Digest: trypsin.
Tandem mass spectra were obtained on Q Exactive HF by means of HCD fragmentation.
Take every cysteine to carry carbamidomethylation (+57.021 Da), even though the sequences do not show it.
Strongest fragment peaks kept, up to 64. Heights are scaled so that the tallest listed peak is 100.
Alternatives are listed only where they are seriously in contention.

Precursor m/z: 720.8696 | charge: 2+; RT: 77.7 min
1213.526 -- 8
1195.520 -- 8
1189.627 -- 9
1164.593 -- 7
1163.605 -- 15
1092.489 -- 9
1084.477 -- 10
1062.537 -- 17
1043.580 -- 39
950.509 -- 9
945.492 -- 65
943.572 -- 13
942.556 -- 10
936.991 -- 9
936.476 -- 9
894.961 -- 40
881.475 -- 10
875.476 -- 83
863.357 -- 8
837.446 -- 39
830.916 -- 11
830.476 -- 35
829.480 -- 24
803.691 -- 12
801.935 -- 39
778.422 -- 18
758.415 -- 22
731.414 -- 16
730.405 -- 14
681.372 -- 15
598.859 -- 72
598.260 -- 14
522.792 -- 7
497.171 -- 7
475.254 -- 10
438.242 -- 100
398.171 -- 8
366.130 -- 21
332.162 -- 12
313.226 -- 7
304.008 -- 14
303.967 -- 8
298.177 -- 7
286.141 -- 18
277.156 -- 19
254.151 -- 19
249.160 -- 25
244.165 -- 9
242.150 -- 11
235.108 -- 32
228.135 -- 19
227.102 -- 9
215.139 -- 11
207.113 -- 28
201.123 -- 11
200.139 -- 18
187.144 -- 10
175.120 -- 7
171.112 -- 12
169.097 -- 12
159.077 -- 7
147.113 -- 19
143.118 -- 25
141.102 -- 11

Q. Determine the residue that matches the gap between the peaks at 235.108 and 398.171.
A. Subtraction gives 163.063, which matches the residue mass of tyrosine (Y) (163.063).

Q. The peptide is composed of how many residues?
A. It contains 13 residues.

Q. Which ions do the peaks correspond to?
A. 147.113 = y1+ +K, 244.165 = y2+ +P, 681.372 = y6+, 778.422 = y7+ +P, 875.476 = y8+ +P, 438.242 = y8++, 235.108 = b2+ +SF, 398.171 = b3+ +Y, 207.113 = a2+, 332.162 = int. YPA

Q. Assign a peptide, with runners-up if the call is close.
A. SFYPAPPPGPWPK - almost certain, 99%
Further peaks fit a co-eluting peptide: YSDMIVAAIQAEK, charge 2, m/z 719.87; its peaks: 366.130 = b3+, 475.254 = y4+, 497.171 = b4+, 730.405 = y7+, 829.480 = y8+, 942.556 = y9+